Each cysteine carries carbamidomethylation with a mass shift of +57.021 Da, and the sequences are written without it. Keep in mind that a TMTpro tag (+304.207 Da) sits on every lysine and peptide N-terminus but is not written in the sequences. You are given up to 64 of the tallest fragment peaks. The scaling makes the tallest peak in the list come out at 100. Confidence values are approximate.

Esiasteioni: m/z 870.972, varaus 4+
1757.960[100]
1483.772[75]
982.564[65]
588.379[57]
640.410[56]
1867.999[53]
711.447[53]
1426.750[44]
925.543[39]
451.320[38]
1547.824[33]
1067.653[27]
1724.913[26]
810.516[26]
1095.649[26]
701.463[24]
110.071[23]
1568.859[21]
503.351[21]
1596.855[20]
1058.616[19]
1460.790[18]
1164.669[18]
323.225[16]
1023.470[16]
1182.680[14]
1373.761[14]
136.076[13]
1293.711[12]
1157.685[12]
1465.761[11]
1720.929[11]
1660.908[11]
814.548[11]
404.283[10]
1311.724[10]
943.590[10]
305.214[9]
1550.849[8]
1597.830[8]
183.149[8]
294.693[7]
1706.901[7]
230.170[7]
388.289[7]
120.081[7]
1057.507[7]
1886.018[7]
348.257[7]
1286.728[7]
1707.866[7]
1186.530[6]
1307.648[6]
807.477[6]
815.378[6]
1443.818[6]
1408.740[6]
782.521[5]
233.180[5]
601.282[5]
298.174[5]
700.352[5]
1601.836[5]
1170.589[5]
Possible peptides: {"VVHAVDGLSENGIQPLSSSEVDELIHK": "99%"}
Mods: only the fixed ones
Formula: C140[13C]14H252N36[15N]4O50
Theoretical neutral mass: 3479.8757 Da
Intensity explained: 71%
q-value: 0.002
From protein: Paralemmin-1 (Palm, Q920Q0)
Location: 211-237
Protein's organism: Rattus norvegicus
What each peak is: 110.071 immonium H; 294.693 y2++; 298.174 internal PLS; 305.214 intact tag; 404.283 b1; 451.320 y1; 503.351 b2; 588.379 y2; 601.282 internal PLSSSE; 640.410 b3; 701.463 y3; 711.447 b4; 782.521 a5; 810.516 b5; 814.548 y4; 925.543 b6; 943.590 y5; 982.564 b7; 1058.616 y6; 1067.653 a8; 1095.649 b8; 1157.685 y7; 1164.669 b9-H2O; 1182.680 b9; 1286.728 y8; 1293.711 b10-H2O; 1311.724 b10; 1373.761 y9; 1408.740 b11-NH3; 1460.790 y10; 1465.761 b12-NH3; 1547.824 y11; 1660.908 y12; 1706.901 b14-NH3; 1757.960 y13; 1867.999 y14-H2O; 1886.018 y14

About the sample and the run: Organism of origin: Rattus norvegicus. Experimental condition: material: hippocampus; time: aged (70 weeks old at start); tmt mix: ethanol gavage and water gavage rats; fraction: 19. Enzymatic digestion was performed using trypsin. Instrument of acquisition: Q Exactive HF.